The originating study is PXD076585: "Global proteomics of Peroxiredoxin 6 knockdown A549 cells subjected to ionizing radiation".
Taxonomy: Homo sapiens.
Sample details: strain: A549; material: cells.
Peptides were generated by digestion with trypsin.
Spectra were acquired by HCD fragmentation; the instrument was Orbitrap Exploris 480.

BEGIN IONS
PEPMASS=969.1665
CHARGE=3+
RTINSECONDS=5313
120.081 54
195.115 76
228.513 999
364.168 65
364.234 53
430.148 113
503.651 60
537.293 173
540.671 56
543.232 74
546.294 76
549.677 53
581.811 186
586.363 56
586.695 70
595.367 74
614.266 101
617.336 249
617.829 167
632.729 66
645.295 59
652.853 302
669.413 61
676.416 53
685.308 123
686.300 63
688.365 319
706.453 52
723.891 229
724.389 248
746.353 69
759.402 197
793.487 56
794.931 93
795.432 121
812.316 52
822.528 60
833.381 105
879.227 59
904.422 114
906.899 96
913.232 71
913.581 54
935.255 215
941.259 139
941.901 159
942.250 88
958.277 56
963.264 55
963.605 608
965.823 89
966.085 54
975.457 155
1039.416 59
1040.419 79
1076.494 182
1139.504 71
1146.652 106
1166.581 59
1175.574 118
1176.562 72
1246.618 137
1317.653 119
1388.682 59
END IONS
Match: HLLPTSGAAATAAAAAAAAAAVTAASTSYYGR (confidence 0.99)
Mods: none
Calculated mass: 2904.4730 Da
Matched intensity: 41%
Bonds covered: 17 of 31
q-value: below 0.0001
Protein: RNA-binding protein 4 (RBM4, Q9BWF3)
Order not fixed by the main ion series: H1-L3, P4-A12, S28-R32
Matched peaks:
688.365,b16++
652.853,b15++
617.336,b14++
724.389,b17++ 13C
723.891,b17++
759.402,b18++
581.811,b13++
1076.494,y10
537.293,b12-H2O++
975.457,y9
1246.618,y12
795.432,b19++ 13C
1317.653,y13
1175.574,y11
904.422,y8
833.381,y7
794.931,b19++
546.294,b12++
746.353,y6
645.295,y5
1388.682,y14
364.234,b3